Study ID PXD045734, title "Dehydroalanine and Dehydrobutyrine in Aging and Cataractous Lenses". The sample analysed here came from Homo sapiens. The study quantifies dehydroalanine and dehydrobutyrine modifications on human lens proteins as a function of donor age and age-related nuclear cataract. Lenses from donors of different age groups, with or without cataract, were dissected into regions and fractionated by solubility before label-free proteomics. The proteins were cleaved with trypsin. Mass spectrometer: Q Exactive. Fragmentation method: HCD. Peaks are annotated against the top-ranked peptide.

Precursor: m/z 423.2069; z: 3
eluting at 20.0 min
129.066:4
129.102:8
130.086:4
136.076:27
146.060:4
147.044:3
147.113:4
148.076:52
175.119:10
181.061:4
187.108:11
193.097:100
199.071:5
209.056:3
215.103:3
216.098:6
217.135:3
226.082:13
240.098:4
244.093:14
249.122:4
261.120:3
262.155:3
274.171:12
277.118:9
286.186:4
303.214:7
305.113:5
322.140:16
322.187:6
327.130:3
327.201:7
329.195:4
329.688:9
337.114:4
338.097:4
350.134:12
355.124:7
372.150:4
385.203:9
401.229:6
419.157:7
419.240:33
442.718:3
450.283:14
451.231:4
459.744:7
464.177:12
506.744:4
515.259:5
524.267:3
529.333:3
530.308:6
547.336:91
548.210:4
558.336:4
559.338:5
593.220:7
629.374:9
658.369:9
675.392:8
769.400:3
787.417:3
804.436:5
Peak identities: y1 +K at 147.113 | y2 +R at 303.214 | y3 +F at 450.283 | y4 +P at 547.336 | y4^2+ at 274.171 | y5 +Q at 675.392 | y6 +E at 804.436 | y7^2+ +N at 459.744 | y8^2+ +E at 524.267 | b2 +(+57.02)-YE at 350.134 | b3 +N at 464.177 | b4 +E at 593.220 | y1-H2O at 129.102 | y1-NH3 at 130.086 | y2-NH3 at 286.186 | y3-NH3^2+ at 217.135 | y4-NH3 at 530.308 | y5-NH3 at 658.369 | y5-NH3^2+ at 329.688 | y6-NH3 at 787.417 | y7-NH3^2+ at 451.231 | y8-H2O^2+ at 515.259 | a1 at 193.097 | a2 at 322.140 | int EN-CO at 216.098 | int EN-H2O at 226.082 | int EN at 244.093 | int NEQ at 372.150 | int PFR at 401.229 | immonium Y at 136.076
Best hit: (+57.02)-YENEQPFRK (0.90)
Chemical formula: C56H82N16O18 | Calculated mass: 1266.5993 Da | Bond coverage: 8 of 8 | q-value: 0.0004 | Protein match: Phakinin (BFSP2, Q13515) | Protein positions: 192-200 | Protein's organism: Homo sapiens | Measured neutral mass: 1266.599 Da | Stretches of unproven order: none